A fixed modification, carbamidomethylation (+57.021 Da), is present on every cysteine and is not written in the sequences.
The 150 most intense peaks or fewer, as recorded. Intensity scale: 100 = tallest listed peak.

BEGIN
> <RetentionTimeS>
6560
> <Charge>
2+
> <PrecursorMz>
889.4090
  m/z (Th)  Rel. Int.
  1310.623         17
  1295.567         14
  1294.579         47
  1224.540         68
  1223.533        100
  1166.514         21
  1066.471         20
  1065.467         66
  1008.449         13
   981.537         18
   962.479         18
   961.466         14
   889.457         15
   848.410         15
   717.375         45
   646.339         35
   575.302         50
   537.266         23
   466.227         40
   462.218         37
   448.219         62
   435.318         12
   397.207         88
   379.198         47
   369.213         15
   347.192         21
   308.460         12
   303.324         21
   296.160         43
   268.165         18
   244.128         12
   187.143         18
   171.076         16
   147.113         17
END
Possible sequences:
#1 [Gln->pyro-Glu]-QAITSAGTGCMAALDAEK, confident, 99%
Mods: cyclisation to pyroglutamate on the N-terminus
Calculated monoisotopic mass: 1776.8022 Da
Precursor mass error: +0.7 ppm
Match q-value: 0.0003
Residues whose order the peaks leave open: Q1-I3, A16-E17
Explained peaks:
147.113	y1
268.165	a3
296.160	b3
347.192	y3
369.213	a4
379.198	b4-H2O
397.207	b4
462.218	y4
466.227	b5-H2O
537.266	b6-H2O
575.302	y5
646.339	y6
717.375	y7
848.410	y8
1008.449	y9
1065.467	y10
1066.471	y10 isotope
1166.514	y11
1223.533	y12
1224.540	y12 isotope
1294.579	y13

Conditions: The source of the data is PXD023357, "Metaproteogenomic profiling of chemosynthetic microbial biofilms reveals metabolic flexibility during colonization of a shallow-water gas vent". The sample: organism: microbial mat metagenome (Epsilon- and Gammaproteobacteria); material: filamentous microbial biofilm; setting: shallow-water marine gas vent, about 3 m depth; extract: total protein, Laemmli buffer and urea, in-gel trypsin digest; method: label-free nanoLC-MS/MS, C18, Q Exactive HF, data-dependent acquisition. Digest: trypsin.